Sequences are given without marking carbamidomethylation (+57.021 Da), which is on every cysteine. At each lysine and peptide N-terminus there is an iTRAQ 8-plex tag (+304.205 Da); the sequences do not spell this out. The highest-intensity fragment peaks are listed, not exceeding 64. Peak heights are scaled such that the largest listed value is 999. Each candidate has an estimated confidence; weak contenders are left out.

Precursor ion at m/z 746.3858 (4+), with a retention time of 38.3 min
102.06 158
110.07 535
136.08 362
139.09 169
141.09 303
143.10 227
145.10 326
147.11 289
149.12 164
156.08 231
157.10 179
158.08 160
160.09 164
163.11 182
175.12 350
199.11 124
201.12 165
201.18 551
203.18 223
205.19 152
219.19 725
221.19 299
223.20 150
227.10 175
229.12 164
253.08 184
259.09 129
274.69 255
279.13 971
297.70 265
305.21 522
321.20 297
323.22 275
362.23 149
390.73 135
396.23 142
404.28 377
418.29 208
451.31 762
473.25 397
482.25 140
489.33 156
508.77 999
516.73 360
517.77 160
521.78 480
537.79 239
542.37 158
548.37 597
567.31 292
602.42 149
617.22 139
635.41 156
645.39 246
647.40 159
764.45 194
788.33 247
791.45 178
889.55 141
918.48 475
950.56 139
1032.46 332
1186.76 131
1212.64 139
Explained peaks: 451.31 is y1 | 548.37 is y2 | 274.69 is y2++ | 635.41 is y3 | 764.45 is y4 | 950.56 is y6 | 362.23 is b1 | 645.39 is b4 | 918.48 is b7 | 102.06 is immonium E
First choice: GPSVSGEVGAASPEMSGDISVESPK (90%)
PTMs: only the fixed ones
Theoretical neutral mass: 2981.5113 Da
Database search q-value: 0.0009
Taxon: Penaeus vannamei
Order not shown by the fragments: P2-V4, S5-E7, V8-I19, S20-V21

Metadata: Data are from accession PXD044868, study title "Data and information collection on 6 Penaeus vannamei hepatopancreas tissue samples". The specimen is from Penaeus vannamei. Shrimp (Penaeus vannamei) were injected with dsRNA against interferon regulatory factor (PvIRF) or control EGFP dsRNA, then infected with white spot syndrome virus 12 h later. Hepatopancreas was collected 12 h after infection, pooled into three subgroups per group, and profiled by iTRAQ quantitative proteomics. Recorded for this sample: material: hepatopancreas; treatment: white spot syndrome virus infection; time: 12 h post infection. Peptides were generated by digestion with trypsin. Source instrument: Q Exactive HF.